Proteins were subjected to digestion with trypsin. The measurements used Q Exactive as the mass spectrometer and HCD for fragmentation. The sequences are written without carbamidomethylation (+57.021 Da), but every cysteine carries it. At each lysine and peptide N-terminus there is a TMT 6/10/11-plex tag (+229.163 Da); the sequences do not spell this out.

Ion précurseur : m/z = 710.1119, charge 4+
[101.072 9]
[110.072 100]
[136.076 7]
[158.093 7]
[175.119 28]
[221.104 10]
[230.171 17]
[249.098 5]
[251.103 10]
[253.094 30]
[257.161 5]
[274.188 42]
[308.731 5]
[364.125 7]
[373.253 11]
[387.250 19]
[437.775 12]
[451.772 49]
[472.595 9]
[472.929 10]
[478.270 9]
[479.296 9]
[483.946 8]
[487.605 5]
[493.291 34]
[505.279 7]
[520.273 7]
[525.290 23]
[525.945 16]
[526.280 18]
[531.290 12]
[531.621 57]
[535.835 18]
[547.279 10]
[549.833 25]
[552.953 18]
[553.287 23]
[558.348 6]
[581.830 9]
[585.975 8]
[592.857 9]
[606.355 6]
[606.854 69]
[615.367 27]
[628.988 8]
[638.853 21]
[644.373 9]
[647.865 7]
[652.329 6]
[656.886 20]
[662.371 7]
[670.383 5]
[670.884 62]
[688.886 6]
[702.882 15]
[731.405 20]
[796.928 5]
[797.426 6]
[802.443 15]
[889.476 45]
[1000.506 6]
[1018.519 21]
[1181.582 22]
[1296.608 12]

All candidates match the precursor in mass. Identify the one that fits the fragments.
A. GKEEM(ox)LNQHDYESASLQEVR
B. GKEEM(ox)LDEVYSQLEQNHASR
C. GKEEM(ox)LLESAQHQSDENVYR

Choose A, GKEEM(ox)LNQHDYESASLQEVR. How many b and y ions does each candidate match? 17 for A, 5 for B and 6 for C.

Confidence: very high, 99%
Assignments: 175.119 y1, 274.188 y2, 531.290 y4, 644.373 y5, 731.405 y6, 802.443 y7, 889.476 y8, 1018.519 y9, 1181.582 y10, 1296.608 y11, 387.250 b3^2, 451.772 b4^2, 525.290 b5^2, 581.830 b6^2, 638.853 b7^2, 702.882 b8^2, 552.953 b10^3, 158.093 y1-17, 257.161 y2-17, 1000.506 y9-18, 253.094 internal HD, 101.072 imm Q, 110.072 imm H, 136.076 imm Y, 230.171 tag ion, 553.287 b10^3 M+1